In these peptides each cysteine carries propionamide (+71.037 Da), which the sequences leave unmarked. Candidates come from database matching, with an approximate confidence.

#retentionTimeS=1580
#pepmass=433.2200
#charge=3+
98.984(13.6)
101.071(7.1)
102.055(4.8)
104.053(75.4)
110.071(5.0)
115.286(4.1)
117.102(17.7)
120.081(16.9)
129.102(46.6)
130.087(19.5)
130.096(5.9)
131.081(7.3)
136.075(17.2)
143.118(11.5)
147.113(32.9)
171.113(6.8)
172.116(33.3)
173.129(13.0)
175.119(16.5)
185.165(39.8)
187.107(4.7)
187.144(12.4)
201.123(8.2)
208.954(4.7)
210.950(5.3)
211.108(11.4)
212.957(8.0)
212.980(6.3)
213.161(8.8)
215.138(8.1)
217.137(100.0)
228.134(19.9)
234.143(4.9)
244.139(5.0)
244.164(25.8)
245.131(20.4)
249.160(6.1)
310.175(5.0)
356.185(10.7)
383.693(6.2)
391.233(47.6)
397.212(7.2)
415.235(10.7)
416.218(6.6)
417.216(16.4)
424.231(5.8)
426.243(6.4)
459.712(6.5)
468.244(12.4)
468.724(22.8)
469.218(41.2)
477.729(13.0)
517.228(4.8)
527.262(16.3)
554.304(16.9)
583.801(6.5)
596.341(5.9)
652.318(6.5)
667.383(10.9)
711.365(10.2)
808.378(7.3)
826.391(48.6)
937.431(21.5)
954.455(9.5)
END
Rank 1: MLVQN(deam)DKASYK (0.99)
PTMs: deamidation on N5
Elemental formula: C56H92N14O19S
Error: -0.2 ppm
Matched intensity: 60%
Protein match: medium-chain acyl-CoA ligase (ACSM3, F1MES1)
Protein positions: 332-342
Stretches of unproven order: none
What each peak is: 101.071 [immonium Q]; 104.053 [immonium M]; 129.102 [y1-H2O]; 130.087 [y1-NH3]; 136.075 [immonium Y]; 147.113 [y1]; 185.165 [internal LV-CO]; 213.161 [internal LV]; 217.137 [a2]; 228.134 [internal VQ]; 245.131 [b2]; 310.175 [y2]; 356.185 [y6(2+)]; 397.212 [y3]; 468.244 [y4]; 468.724 [y8-H2O(2+)]; 469.218 [y8-NH3(2+)]; 477.729 [y8(2+)]; 527.262 [y9(2+)]; 583.801 [y10(2+)]; 596.341 [y5]; 711.365 [y6]; 808.378 [y7-H2O]; 826.391 [y7]; 937.431 [y8-NH3]; 954.455 [y8]

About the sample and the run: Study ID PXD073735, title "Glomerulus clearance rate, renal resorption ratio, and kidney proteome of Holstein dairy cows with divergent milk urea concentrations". The sample is from Bos taurus. Sample conditions: strain: German Holstein; material: kidney cortex and medulla; medium: total mixed ration, 15% crude protein. Proteins were digested with trypsin. The peptides were measured on Q Exactive HF.